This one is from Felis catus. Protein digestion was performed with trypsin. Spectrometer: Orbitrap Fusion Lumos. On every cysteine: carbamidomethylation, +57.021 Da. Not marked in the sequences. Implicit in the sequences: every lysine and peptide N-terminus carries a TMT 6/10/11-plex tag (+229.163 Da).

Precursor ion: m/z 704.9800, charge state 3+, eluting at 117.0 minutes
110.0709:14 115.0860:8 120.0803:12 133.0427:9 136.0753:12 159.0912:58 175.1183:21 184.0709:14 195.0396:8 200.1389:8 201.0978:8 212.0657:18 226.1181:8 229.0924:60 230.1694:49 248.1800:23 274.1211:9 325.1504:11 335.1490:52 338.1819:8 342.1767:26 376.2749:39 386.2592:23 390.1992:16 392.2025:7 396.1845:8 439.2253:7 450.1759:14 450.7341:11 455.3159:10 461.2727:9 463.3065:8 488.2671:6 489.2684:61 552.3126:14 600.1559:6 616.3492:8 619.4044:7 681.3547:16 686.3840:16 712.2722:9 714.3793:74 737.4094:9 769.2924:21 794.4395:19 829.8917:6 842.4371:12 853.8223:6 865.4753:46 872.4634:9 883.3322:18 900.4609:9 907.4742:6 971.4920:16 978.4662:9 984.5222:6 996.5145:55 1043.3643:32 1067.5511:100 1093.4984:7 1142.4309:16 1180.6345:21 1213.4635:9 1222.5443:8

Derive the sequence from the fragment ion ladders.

The precursor appears at m/z 704.9800 with charge 3+; its neutral mass is 2111.918 Da.

y series, reading in from the C-terminus, initial value water plus a proton (19.018):
y1 175.1183: +156.1005 = R
y2 335.1490: +160.0307 = C(+57.02)
y3 450.1759: +115.0269 = D
y5 712.2722: +262.0963 = a gap that fits D + F, or M + M (order open)
y6 769.2924: +57.0202 = G
y7 883.3322: +114.0398 = N
y8 1043.3643: +160.0321 = C(+57.02)
y9 1142.4309: +99.0666 = V
y10 1213.4635: +71.0326 = A
Interval from the last y ion to the full peptide (MH+): 899.46 = residues left unassigned

b ladder from the N-terminus, baseline proton = 1.007:
b1 390.1992: +389.1919 = C(+57.02) with the terminal +229.16
b2 489.2684: +99.0692 = V
b4 714.3793: +225.1109 = a gap that fits P + Q (order open)
b5 900.4609: +186.0816 = W
b6 971.4920: +71.0311 = A

So far the sequence reads CV(225.1109 Da)WAVCNG(262.0963 Da)DCR, with masses in place of the unread parts.

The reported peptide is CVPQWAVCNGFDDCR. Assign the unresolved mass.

225.1109: PQ, 225.111 by calculation
262.0963: FD, 262.095 by calculation
The peptide's calculated mass is 2111.918 Da.

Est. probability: 0.99
Interpreted peaks: 120.0803 [imm(F)], 133.0427 [imm(C(cam))], 159.0912 [imm(W)], 175.1183 [y1], 230.1694 [whole tag], 335.1490 [y2], 390.1992 [b1], 450.1759 [y3], 461.2727 [a2], 489.2684 [b2], 686.3840 [a4], 712.2722 [y5], 714.3793 [b4], 769.2924 [y6], 872.4634 [a5], 883.3322 [y7], 900.4609 [b5], 971.4920 [b6], 1043.3643 [y8], 1142.4309 [y9], 1213.4635 [y10]